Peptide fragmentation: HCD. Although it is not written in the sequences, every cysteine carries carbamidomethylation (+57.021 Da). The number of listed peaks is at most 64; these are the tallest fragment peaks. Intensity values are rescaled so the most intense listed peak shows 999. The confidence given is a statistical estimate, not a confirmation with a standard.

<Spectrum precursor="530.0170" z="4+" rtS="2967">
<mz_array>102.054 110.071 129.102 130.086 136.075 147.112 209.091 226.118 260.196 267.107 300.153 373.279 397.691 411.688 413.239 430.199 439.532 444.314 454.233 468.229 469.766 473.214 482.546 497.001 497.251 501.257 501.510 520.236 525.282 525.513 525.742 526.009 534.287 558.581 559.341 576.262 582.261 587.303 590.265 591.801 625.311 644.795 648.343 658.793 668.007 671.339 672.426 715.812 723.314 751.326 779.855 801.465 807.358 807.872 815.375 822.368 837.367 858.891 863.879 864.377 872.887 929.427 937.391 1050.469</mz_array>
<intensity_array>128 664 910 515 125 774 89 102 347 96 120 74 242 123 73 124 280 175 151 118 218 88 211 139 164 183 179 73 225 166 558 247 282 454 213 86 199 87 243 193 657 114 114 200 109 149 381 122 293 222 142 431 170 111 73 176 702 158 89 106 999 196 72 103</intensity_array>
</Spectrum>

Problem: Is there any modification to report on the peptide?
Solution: No, nothing to report.

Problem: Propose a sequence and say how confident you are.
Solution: DKDRSGYIDEHELDALLK
Conf.: 99%

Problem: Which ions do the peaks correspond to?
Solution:
102.05 → immonium E
110.07 → immonium H
129.10 → y1-H2O
130.09 → y1-NH3
136.08 → immonium Y
147.11 → y1
226.12 → b2-H2O
260.20 → y2
267.11 → int EH
300.15 → int LDA
373.28 → y3
411.69 → b7(2+)
413.24 → int LDAL
439.53 → b11(3+)
444.31 → y4
468.23 → b8(2+)
469.77 → y8(2+)
482.55 → b12(3+)
501.26 → y17(4+)
501.51 → y17(4+) isotope
520.24 → b13(3+)
525.28 → y9-H2O(2+)
525.51 → precursor-H2O(4+)
525.74 → b9(2+)
534.29 → y9(2+)
558.58 → b14(3+)
559.34 → y5
582.26 → b15(3+)
590.27 → b10(2+)
591.80 → y10(2+)
625.31 → y16(3+)
648.34 → y11(2+)
658.79 → b11(2+)
668.01 → y17(3+)
672.43 → y6
723.31 → b12(2+)
779.86 → b13(2+)
801.47 → y7
822.37 → b7
837.37 → b14(2+)
863.88 → b15-H2O(2+)
864.38 → b15-NH3(2+)
872.89 → b15(2+)
929.43 → b16(2+)
1050.47 → b9